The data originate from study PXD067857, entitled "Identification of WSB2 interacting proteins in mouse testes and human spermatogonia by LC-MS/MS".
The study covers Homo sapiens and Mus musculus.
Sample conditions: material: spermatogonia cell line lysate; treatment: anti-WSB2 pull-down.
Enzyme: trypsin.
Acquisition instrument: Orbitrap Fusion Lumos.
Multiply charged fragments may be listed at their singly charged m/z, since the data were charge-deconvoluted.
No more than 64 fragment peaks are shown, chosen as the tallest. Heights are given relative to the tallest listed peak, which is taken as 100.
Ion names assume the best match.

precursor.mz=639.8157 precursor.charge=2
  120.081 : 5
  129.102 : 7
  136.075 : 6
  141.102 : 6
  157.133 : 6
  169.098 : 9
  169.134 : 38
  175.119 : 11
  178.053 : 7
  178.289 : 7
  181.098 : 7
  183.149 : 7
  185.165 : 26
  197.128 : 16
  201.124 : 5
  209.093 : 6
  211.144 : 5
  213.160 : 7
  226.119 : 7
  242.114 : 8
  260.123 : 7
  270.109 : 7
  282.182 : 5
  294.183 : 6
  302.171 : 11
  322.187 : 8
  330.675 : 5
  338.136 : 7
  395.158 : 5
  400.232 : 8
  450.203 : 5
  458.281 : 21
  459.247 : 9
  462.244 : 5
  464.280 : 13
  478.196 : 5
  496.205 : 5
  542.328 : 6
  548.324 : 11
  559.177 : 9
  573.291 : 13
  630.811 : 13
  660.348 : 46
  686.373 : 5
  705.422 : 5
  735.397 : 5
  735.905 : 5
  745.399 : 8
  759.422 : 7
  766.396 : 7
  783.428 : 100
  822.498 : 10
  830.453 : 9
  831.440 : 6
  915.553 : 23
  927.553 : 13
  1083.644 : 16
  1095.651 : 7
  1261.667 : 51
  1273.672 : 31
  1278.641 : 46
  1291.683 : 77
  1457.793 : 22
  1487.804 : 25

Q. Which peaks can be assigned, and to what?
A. Imm-F 120.081; y1+ 175.119; a2+ 181.098; b2+ 209.093; y2+ 322.187; b3+ 338.136; b4+ 395.158; y3+ 459.247; y8-H2O++ 462.244; b5-H2O+ 478.196; b5+ 496.205; y4+ 573.291; precursor-H2O++ 630.811; y5+ 686.373; y6-NH3+ 766.396; y6+ 783.428

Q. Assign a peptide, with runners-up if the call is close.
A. (pyro)-QPEGTPLNHFR, 99%

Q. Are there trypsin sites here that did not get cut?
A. Count: 0.